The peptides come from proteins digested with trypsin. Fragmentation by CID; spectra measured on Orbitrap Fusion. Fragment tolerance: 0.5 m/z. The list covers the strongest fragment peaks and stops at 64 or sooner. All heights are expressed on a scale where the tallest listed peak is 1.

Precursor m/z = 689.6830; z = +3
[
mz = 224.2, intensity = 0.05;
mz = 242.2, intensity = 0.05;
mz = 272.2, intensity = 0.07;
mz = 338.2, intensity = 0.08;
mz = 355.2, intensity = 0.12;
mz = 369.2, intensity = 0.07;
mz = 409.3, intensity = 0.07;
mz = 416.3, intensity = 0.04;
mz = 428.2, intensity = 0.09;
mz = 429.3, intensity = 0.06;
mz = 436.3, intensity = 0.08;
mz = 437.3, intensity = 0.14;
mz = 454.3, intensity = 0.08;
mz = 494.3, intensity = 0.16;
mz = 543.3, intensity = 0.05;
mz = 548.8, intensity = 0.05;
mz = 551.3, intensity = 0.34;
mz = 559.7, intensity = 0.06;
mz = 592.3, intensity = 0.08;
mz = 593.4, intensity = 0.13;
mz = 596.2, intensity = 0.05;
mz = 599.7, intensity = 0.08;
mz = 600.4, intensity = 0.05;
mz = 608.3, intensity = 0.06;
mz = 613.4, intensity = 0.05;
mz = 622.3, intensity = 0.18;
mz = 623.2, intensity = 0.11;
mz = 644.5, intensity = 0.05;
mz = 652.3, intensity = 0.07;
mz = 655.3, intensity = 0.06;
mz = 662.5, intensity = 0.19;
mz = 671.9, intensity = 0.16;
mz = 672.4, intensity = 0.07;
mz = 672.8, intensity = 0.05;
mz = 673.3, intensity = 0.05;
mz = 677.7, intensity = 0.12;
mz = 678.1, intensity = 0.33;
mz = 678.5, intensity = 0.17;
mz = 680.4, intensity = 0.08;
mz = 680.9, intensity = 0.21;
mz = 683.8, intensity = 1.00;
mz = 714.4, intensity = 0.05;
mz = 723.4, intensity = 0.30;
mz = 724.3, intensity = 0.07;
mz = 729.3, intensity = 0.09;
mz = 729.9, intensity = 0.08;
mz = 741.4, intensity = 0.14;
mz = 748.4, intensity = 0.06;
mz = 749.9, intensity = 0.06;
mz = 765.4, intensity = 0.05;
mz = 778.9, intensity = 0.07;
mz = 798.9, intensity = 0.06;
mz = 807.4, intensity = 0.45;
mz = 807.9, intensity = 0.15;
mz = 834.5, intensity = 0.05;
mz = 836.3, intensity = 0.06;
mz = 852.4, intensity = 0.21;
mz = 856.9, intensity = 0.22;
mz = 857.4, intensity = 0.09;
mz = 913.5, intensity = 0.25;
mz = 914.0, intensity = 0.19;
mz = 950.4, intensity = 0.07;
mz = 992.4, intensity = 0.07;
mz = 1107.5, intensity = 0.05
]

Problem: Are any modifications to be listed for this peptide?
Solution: Yes. Present: oxidation on M9.

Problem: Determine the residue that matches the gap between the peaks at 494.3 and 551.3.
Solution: The gap equals 57.0 and corresponds to glycine (G), which has a residue mass of 57.0.

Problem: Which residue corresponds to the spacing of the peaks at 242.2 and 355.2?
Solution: Spacing 113.0 -> leucine or isoleucine (L/I), residue mass 113.1.

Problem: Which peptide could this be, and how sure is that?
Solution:
* QLLVGVNKM(+15.99)DTETAGPYSK [99%]

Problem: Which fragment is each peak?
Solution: 224.2 = b2-H2O, 242.2 = b2, 338.2 = b3-NH3, 355.2 = b3, 436.3 = b4-H2O, 437.3 = b4-NH3, 454.3 = b4, 494.3 = y4, 548.8 = b10-H2O++, 551.3 = y5, 592.3 = b6-H2O, 593.4 = b6-NH3, 622.3 = y6, 672.4 = y12++, 683.8 = parent-H2O+++, 723.4 = y7, 724.3 = y7 isotope, 729.3 = y13++, 749.9 = b14-H2O++, 807.4 = y15++, 852.4 = y8, 856.9 = y16++, 913.5 = y17++

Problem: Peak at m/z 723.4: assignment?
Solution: The peak at m/z 723.4 belongs to y7, i.e. the last 7 residues (TAGPYSK), charge 1+.

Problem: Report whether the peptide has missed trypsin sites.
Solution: Cleavage did not occur after K8; the total is 1.

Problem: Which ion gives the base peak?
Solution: At m/z 683.8 the ion is parent-H2O+++, which denotes the whole peptide after loss of water.